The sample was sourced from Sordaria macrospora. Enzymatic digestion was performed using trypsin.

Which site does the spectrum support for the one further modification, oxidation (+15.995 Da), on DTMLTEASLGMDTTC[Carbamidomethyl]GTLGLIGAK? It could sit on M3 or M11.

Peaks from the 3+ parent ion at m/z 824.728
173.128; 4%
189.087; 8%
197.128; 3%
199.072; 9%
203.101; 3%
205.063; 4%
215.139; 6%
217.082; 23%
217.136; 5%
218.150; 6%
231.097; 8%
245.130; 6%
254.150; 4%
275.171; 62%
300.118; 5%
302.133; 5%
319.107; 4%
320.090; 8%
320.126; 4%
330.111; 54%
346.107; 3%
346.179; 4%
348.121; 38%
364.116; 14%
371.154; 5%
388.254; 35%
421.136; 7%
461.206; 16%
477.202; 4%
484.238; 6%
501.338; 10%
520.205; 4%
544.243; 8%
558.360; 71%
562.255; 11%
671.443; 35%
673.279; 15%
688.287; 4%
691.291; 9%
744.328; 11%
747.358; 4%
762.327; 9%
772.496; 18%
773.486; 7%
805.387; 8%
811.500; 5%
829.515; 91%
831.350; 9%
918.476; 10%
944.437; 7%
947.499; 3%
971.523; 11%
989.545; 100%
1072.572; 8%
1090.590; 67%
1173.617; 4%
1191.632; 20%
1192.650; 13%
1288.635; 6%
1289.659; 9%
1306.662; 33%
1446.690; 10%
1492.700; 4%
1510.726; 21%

The modified site is M11, giving DTMLTEASLGM[Oxidation]DTTC[Carbamidomethyl]GTLGLIGAK. It is M11, and not M3, that fits b(3)+ at 348.121, b(4)+ at 461.206 and y(15)+ at 1510.726.

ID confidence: 99%
Annotation: 989.545 is y(10)+ | 829.515 is y(9)+ | 558.360 is y(6)+ | 1090.590 is y(11)+ | 275.171 is y(3)+ | 330.111 is b(3)-H2O+ | 348.121 is b(3)+ | 388.254 is y(4)+ | 671.443 is y(7)+ | 1306.662 is y(13)+ | 217.082 is b(2)+ | 1510.726 is y(15)+ | 1191.632 is y(12)+ | 772.496 is y(8)+ | 461.206 is b(4)+ | 673.279 is b(6)-H2O+ | 364.116 is int(M[Oxidation]DT) | 971.523 is y(10)-H2O+ | 562.255 is b(5)+ | 744.328 is b(7)-H2O+ | 501.338 is y(5)+ | 831.350 is b(8)-H2O+ | 199.072 is b(2)-H2O+ | 691.291 is b(6)+ | 762.327 is b(7)+ | 544.243 is b(5)-H2O+ | 320.090 is int(GM[Oxidation]D) | 1072.572 is y(11)-H2O+ | 189.087 is a(2)+ | 231.097 is int(TE) | 944.437 is b(9)-H2O+ | 421.136 is int(GM[Oxidation]DT) | 218.150 is y(2)+ | 215.139 is int(LT) | 245.130 is int(ML) | 302.133 is int(TEA) | 811.500 is y(9)-H2O+ | 217.136 is int(ML-CO) | 319.107 is int(TC[Carbamidomethyl]G) | 205.063 is int(GM[Oxidation]) | 1173.617 is y(12)-H2O+ | 346.179 is int(TML) | 747.358 is y(15)-NH3++ | 1492.700 is y(15)-H2O+ | 320.126 is a(3)+ | 203.101 is int(TT) | 346.107 is int(M[Oxidation]DT-H2O) | 197.128 is int(LT-H2O)